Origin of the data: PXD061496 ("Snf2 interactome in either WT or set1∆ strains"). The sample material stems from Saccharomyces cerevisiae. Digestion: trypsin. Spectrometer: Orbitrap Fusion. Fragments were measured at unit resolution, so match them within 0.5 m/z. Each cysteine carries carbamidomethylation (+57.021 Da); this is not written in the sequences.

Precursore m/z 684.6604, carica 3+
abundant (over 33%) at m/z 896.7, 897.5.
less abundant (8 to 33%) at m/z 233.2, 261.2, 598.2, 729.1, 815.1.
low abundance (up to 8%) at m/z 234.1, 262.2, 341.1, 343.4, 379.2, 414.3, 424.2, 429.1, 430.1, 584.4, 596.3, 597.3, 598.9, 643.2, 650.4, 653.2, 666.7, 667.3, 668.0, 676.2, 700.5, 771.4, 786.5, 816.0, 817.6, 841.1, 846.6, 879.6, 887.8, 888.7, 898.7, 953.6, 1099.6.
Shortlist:
#1 FLYGDGN[Deamidated]GKGDNDNGLGPLK (favoured, 65%)
#2 FLYGDGNGKGDNDN[Deamidated]GLGPLK (outside chance, 25%)
#3 FLYGDGNGKGDN[Deamidated]DNGLGPLK (outside chance, 5%)
From protein: SWI/SNF complex subunit SWI3 (SWI3, P32591)
Interpreted peaks (top candidate): y18 2+ (896.7), y17 2+ (815.1), a2 (233.2), b2 (261.2), y18 3+ (598.2), y15 2+ (729.1), y16 2+ (786.5), y13 2+ (643.2), b3 (424.2), b5 (596.3), y6 (584.4), y4 (414.3), y11 (1099.6), b6 (653.2)